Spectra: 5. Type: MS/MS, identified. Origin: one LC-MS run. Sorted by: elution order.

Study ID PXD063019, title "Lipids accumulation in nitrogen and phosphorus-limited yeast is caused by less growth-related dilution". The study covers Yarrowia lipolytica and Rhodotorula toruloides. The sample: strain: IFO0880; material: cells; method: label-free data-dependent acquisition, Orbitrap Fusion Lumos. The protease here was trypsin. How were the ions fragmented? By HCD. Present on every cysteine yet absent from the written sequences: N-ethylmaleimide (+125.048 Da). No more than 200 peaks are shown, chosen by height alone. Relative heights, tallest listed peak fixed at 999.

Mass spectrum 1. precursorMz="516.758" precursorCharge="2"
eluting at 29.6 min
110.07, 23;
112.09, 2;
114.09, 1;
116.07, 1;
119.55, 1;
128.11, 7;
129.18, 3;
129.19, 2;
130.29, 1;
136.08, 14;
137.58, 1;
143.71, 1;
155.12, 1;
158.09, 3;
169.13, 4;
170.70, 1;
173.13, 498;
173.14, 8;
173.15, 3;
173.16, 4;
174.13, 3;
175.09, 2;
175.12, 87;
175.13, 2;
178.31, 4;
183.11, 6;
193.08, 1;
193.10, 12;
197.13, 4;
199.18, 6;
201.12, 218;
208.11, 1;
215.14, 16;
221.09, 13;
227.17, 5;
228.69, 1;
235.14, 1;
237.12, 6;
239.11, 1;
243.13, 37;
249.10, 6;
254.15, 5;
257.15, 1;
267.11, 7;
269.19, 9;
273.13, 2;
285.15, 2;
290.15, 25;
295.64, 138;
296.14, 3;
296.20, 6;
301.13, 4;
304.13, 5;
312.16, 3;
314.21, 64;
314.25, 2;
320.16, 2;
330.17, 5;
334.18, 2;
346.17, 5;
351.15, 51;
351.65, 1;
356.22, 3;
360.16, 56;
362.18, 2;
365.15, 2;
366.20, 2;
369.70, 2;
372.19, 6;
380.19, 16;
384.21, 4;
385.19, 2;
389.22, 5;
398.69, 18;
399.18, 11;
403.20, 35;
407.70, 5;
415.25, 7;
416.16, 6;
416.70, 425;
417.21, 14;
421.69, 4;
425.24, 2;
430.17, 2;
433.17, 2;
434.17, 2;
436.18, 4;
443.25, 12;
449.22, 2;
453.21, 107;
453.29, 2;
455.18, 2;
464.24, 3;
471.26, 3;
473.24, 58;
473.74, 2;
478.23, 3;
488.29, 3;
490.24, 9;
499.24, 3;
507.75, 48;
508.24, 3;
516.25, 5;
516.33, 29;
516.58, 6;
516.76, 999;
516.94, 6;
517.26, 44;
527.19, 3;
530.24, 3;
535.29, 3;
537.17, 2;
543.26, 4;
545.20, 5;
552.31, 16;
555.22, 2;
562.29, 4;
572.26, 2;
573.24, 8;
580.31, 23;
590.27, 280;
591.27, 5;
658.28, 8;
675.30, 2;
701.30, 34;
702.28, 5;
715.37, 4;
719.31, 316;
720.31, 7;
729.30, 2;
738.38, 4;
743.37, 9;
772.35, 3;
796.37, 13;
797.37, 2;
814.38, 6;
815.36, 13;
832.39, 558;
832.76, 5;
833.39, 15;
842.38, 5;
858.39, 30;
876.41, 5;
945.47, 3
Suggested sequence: SILEHYDR
Confidence: 0.99
Not ruled out: none
Peak assignments: 516.76 -> prec 2+ | 832.39 -> y6 | 173.13 -> a2 | 416.70 -> y6 2+ | 719.31 -> y5 | 590.27 -> y4 | 201.12 -> b2 | 295.64 -> y4 2+ | 453.21 -> y3 | 175.12 -> y1 | 314.21 -> b3 | 473.24 -> y7 2+ | 360.16 -> y5 2+ | 351.15 -> y5-H2O 2+ | 507.75 -> prec-H2O 2+ | 517.26 -> prec 2+ M+1 | 243.13 -> LE internal | 701.30 -> y5-H2O | 858.39 -> b7 | 290.15 -> y2 | 110.07 -> imm H | 580.31 -> b5 | 552.31 -> a5 | 215.14 -> LE-CO internal | 380.19 -> LEH internal | 833.39 -> y6 M+1 | 417.21 -> y6 2+ M+1 | 136.08 -> imm Y | 815.36 -> y6-NH3 | 443.25 -> b4 | 743.37 -> b6 | 573.24 -> y4-NH3 | 720.31 -> y5 M+1 | 267.11 -> EH internal | 415.25 -> a4 | 416.16 -> HYD internal | 814.38 -> y6-H2O | 296.20 -> b3-H2O | 183.11 -> b2-H2O | 199.18 -> IL-CO internal | 249.10 -> EH-H2O internal | 372.19 -> b6 2+ | 407.70 -> y6-H2O 2+ | 702.28 -> y5-NH3 | 591.27 -> y4 M+1 | 227.17 -> IL internal | 545.20 -> EHYD internal | 715.37 -> a6 | 301.13 -> HY internal | 543.26 -> LEHY internal | 562.29 -> b5-H2O | 436.18 -> y3-NH3 | 464.24 -> y7-H2O 2+ | 945.47 -> y7 | 508.24 -> prec-NH3 2+ | 296.14 -> y4 2+ M+1 | 356.22 -> ILE internal | 158.09 -> y1-NH3 | 425.24 -> b4-H2O | 430.17 -> EHY internal | 273.13 -> HY-CO internal | 362.18 -> LEH-H2O internal | 572.26 -> y4-H2O | 112.09 -> imm R-NH3 | 473.74 -> y7 2+ M+1 | 239.11 -> EH-CO internal | 351.65 -> y5-H2O 2+ M+1

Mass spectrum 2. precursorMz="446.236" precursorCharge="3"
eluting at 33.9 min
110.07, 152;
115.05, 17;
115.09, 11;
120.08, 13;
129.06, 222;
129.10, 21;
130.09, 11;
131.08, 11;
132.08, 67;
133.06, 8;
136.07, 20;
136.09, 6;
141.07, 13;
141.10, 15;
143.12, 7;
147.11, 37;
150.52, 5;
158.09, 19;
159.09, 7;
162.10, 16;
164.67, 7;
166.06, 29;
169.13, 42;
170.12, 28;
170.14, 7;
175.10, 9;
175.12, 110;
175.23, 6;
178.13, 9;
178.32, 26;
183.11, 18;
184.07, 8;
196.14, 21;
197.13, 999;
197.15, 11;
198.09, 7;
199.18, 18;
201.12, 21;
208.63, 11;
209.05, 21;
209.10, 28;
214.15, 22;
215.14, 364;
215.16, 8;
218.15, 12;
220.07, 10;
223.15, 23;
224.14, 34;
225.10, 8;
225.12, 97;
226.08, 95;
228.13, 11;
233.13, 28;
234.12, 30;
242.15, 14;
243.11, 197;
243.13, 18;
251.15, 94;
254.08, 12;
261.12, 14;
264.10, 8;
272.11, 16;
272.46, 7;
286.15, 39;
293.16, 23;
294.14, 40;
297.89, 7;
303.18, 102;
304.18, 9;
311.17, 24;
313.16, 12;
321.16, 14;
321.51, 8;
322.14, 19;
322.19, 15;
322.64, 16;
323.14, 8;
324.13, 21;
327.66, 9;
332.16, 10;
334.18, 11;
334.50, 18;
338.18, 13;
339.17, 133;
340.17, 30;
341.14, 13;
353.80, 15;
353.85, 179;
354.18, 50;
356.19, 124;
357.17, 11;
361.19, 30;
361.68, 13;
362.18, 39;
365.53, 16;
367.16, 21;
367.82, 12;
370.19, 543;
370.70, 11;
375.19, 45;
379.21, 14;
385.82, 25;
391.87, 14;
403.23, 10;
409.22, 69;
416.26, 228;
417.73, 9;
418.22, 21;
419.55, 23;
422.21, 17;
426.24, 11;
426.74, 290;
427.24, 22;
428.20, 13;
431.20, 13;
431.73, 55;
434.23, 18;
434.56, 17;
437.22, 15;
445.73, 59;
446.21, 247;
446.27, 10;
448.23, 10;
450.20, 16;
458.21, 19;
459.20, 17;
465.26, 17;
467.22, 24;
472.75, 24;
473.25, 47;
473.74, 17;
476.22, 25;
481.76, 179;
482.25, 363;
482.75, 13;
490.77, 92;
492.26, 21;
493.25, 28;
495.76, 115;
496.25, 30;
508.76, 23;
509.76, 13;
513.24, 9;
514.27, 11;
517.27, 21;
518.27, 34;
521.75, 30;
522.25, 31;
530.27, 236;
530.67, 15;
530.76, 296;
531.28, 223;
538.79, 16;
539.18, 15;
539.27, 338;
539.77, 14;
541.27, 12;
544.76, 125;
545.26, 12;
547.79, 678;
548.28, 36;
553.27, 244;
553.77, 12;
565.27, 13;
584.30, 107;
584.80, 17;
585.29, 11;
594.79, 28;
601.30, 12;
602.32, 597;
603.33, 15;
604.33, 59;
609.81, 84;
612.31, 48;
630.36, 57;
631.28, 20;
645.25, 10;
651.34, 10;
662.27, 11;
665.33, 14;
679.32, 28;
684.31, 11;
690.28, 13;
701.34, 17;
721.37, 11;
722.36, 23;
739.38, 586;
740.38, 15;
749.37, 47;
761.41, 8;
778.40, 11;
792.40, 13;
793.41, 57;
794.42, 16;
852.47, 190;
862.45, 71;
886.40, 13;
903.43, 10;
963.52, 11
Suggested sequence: EINQLHADIQR
Confidence: 0.99
Not ruled out: none
Peak assignments: 547.79 -> y9 2+ | 602.32 -> y5 | 739.38 -> y6 | 370.19 -> y6 2+ | 215.14 -> a2 | 482.25 -> y8-NH3 2+ | 539.27 -> y9-NH3 2+ | 426.74 -> y7 2+ | 416.26 -> y3 | 531.28 -> y4 | 243.11 -> NQ internal | 852.47 -> y7 | 481.76 -> y8-H2O 2+ | 110.07 -> imm H | 339.17 -> b3-H2O | 356.19 -> INQ internal | 175.12 -> y1 | 303.18 -> y2 | 225.12 -> b2-H2O | 251.15 -> LH internal | 490.77 -> y8 2+ | 604.33 -> y10 2+ | 286.15 -> y2-NH3 | 361.19 -> y6-H2O 2+ | 340.17 -> b3-H2O M+1 | 209.10 -> HA internal | 493.25 -> NQLH internal | 467.22 -> b4-H2O | 223.15 -> LH-CO internal | 722.36 -> y6-NH3 | 508.76 -> b9-H2O 2+ | 427.24 -> y7 2+ M+1 | 214.15 -> QL-CO internal | 324.13 -> HAD internal | 418.22 -> y7-NH3 2+ | 158.09 -> y1-NH3 | 243.13 -> b2 | 538.79 -> y9-H2O 2+ | 365.53 -> y9 3+ | 603.33 -> y5 M+1 | 322.19 -> LHA internal | 740.38 -> y6 M+1 | 379.21 -> QLH internal | 539.77 -> y9-NH3 2+ M+1 | 242.15 -> QL internal | 482.75 -> y8-NH3 2+ M+1 | 361.68 -> y6-NH3 2+ | 228.13 -> IN internal | 721.37 -> y6-H2O | 370.70 -> y6 2+ M+1 | 208.63 -> y3 2+ | 903.43 -> b8-H2O | 403.23 -> y10 3+ | 304.18 -> y2 M+1 | 417.73 -> y7-H2O 2+

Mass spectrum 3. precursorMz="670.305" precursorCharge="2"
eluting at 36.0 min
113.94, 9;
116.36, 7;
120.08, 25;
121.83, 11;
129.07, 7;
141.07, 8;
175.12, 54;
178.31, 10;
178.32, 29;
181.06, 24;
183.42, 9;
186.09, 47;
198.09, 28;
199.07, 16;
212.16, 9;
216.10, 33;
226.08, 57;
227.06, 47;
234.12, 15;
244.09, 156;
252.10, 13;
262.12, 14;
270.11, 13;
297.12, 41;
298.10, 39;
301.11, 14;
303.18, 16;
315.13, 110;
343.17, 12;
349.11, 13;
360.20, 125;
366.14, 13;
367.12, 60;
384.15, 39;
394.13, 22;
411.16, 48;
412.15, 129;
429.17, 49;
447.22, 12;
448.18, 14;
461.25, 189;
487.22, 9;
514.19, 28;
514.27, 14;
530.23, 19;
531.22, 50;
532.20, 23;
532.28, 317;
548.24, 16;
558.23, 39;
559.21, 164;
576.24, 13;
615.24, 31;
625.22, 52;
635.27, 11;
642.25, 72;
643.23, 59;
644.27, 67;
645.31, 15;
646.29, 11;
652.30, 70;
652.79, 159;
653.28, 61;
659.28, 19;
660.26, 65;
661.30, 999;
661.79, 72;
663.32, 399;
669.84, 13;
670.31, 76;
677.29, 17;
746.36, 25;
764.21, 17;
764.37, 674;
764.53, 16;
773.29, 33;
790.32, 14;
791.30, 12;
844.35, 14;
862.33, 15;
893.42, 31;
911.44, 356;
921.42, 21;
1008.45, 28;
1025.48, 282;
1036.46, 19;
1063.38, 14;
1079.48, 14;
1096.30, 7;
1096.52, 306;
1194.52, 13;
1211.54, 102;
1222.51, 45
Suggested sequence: QDANFTMATGQR
Confidence: 0.99
Not ruled out: none
Peak assignments: 661.30 -> prec-H2O 2+ | 764.37 -> y7 | 663.32 -> y6 | 911.44 -> y8 | 532.28 -> y5 | 1096.52 -> y10 | 1025.48 -> y9 | 461.25 -> y4 | 559.21 -> b5-NH3 | 244.09 -> b2 | 412.15 -> b4-NH3 | 360.20 -> y3 | 315.13 -> b3 | 1211.54 -> y11 | 660.26 -> b6-NH3 | 226.08 -> b2-H2O | 175.12 -> y1 | 429.17 -> b4 | 411.16 -> b4-H2O | 186.09 -> AN internal | 227.06 -> b2-NH3 | 297.12 -> b3-H2O | 298.10 -> b3-NH3 | 558.23 -> b5-H2O | 216.10 -> a2 | 893.42 -> y8-H2O | 1008.45 -> y9-NH3 | 120.08 -> imm F | 746.36 -> y7-H2O | 659.28 -> b6-H2O | 677.29 -> b6 | 303.18 -> y2 | 548.24 -> a5 | 234.12 -> NF-CO internal | 862.33 -> b8-NH3 | 645.31 -> y6-H2O | 790.32 -> b7-H2O | 262.12 -> NF internal | 514.27 -> y5-H2O | 301.11 -> DAN internal | 1194.52 -> y11-NH3 | 576.24 -> b5 | 791.30 -> b7-NH3 | 343.17 -> y3-NH3 | 447.22 -> y8-H2O 2+ | 646.29 -> y6-NH3

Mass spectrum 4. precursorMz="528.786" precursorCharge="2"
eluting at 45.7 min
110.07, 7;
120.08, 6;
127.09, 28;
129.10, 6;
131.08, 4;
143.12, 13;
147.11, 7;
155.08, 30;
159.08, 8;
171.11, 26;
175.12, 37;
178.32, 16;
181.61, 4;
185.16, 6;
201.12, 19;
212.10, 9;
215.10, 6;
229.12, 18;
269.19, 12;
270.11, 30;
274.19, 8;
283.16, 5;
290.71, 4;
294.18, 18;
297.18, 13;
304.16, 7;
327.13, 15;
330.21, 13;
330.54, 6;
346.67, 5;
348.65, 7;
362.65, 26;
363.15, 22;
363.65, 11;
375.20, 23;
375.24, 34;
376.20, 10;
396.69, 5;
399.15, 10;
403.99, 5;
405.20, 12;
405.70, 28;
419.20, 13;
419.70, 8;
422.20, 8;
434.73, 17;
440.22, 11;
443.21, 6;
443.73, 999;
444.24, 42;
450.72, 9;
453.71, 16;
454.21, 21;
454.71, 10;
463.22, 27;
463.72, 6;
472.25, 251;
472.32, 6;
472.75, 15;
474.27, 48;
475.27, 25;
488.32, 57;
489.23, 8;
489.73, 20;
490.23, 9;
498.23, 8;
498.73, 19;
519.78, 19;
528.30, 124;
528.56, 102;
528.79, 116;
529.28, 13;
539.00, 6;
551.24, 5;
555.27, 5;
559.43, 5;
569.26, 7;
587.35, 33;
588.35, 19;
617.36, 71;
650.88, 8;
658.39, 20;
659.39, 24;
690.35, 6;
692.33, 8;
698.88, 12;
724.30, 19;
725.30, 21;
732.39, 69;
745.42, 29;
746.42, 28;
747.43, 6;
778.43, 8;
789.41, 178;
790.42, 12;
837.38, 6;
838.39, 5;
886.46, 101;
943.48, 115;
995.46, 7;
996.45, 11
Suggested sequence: LGPGDELTVR
Confidence: 0.99
Not ruled out: none
Peak assignments: 443.73 -> y8 2+ | 472.25 -> y9 2+ | 789.41 -> y7 | 943.48 -> y9 | 886.46 -> y8 | 617.36 -> y5 | 732.39 -> y6 | 488.32 -> y4 | 444.24 -> y8 2+ M+1 | 175.12 -> y1 | 375.24 -> y3 | 155.08 -> GP internal | 270.11 -> PGD internal | 127.09 -> GP-CO internal | 171.11 -> b2 | 201.12 -> TV internal | 519.78 -> prec-H2O 2+ | 434.73 -> y8-H2O 2+ | 472.75 -> y9 2+ M+1 | 327.13 -> GPGD internal | 143.12 -> a2 | 440.22 -> b5 | 399.15 -> PGDE internal | 212.10 -> GPG internal | 274.19 -> y2 | 422.20 -> b5-H2O | 569.26 -> b6 | 551.24 -> b6-H2O

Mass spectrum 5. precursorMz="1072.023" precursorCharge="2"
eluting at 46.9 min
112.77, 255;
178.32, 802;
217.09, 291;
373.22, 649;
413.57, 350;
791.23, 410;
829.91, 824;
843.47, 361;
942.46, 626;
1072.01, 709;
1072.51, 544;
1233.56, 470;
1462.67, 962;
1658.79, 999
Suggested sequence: STAGPAPVSAAEM(+15.99)NLQTQPTR
Confidence: 0.90
Not ruled out: none
Peak assignments: 1658.79 -> y15 | 1462.67 -> y13 | 829.91 -> y15 2+ | 373.22 -> y3 | 942.46 -> y18 2+ | 1233.56 -> y10 | 843.47 -> y7